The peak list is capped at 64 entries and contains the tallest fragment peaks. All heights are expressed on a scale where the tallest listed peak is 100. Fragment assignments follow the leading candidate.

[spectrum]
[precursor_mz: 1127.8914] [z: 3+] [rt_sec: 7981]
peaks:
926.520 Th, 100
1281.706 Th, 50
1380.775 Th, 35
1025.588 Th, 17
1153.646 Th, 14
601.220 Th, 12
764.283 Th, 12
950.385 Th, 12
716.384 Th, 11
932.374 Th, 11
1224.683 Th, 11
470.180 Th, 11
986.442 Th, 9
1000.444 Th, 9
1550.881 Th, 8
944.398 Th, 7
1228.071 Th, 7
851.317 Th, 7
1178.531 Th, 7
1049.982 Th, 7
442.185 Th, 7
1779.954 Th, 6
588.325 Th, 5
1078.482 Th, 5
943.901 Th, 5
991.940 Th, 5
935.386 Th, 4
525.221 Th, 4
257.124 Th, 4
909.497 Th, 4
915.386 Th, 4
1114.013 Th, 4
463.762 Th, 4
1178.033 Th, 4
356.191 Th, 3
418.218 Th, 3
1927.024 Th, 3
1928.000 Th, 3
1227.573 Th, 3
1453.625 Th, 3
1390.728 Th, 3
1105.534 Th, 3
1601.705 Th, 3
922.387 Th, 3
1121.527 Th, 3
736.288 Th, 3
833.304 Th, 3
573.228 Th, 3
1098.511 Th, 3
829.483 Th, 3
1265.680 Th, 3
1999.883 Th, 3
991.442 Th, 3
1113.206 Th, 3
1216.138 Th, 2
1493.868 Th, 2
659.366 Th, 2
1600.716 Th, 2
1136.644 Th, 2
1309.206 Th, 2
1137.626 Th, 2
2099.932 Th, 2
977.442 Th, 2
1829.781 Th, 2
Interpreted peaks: y9 (926.520); y13 (1281.706); y14 (1380.775); y10 (1025.588); y11 (1153.646); b6 (601.220); b7 (764.283); b9 (950.385); y7 (716.384); b9-H2O (932.374); y12 (1224.683); b5 (470.180); b19++ (1000.444); y16 (1550.881); b18++ isotope (944.398); b24++ isotope (1228.071); b8 (851.317); b23++ isotope (1178.531); b20++ (1049.982); a5 (442.185); y19 (1779.954); y5 (588.325); b10 (1078.482); b18++ (943.901); b19-NH3++ (991.940); b18-NH3++ (935.386); int(GAQ) (257.124); y9-NH3 (909.497); b17++ (915.386); b22++ (1114.013); y9++ (463.762); b23++ (1178.033); int(VGAQ) (356.191); y3 (418.218); y20 (1927.024); b24++ (1227.573); b13 (1453.625); a9 (922.387); a7 (736.288); b8-H2O (833.304); a6 (573.228); b19 (1999.883); b19-H2O++ (991.442); y15 (1493.868); y6 (659.366); b14 (1600.716); b17 (1829.781)
Best candidate: GGSMHMYSVKNNFFGGN(deam)GIVGAQVPIGAGLGWR isolated at M+2 - probable, 90%
Molecular formula: C151H227N43O42S2
Theoretical neutral mass: 3378.6390 Da
Matched intensity: 89%
Cleavages seen: 20 of 32
Measured neutral mass: 3380.652 Da (M+2 peak)
Residues the ladder does not order: G1-H5, N11-F13, G15-N17, P25-I26, G29-L30, G31-R33

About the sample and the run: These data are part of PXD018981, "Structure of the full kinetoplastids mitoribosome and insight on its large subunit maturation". Organisms in this study: Leishmania tarentolae and Trypanosoma cruzi cruzi. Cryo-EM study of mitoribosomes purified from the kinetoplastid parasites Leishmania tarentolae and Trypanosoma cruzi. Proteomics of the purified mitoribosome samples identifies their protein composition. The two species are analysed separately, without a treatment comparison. Digestion: trypsin. The instrument was Q Exactive.